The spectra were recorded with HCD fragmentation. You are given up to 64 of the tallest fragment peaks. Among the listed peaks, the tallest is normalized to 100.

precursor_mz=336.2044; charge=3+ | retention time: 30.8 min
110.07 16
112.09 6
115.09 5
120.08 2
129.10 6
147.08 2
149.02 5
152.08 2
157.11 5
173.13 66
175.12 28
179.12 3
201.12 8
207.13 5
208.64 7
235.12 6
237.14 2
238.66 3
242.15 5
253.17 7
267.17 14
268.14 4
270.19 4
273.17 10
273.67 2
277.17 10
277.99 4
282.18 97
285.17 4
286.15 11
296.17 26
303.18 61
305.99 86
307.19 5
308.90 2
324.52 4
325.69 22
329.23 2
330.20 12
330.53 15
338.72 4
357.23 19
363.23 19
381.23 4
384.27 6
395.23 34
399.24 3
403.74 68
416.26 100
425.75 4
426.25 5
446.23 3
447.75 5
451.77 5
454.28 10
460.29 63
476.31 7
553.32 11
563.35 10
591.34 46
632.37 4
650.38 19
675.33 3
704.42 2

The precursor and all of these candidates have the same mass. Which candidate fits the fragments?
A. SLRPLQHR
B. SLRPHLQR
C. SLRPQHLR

B

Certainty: almost certain, 99%
Peaks accounted for: 110.07: imm(H), 112.09: imm(R-NH3), 157.11: y1-H2O, 173.13: a2, 175.12: y1, 179.12: b3 2+, 201.12: b2, 207.13: int. PH-CO, 208.64: y3 2+, 235.12: int. PH, 242.15: int. LQ, 270.19: int. LR, 277.17: y4 2+, 285.17: y2-H2O, 286.15: y2-NH3, 296.17: b5 2+, 303.18: y2, 307.19: y7 3+, 325.69: y5 2+, 329.23: a3, 330.20: p-H2O 3+, 330.53: p-NH3 3+, 357.23: b3, 395.23: y6-NH3 2+, 399.24: y3-NH3, 403.74: y6 2+, 416.26: y3, 451.77: y7-NH3 2+, 454.28: b4, 460.29: y7 2+, 553.32: y4, 563.35: a5, 591.34: b5, 650.38: y5, 704.42: b6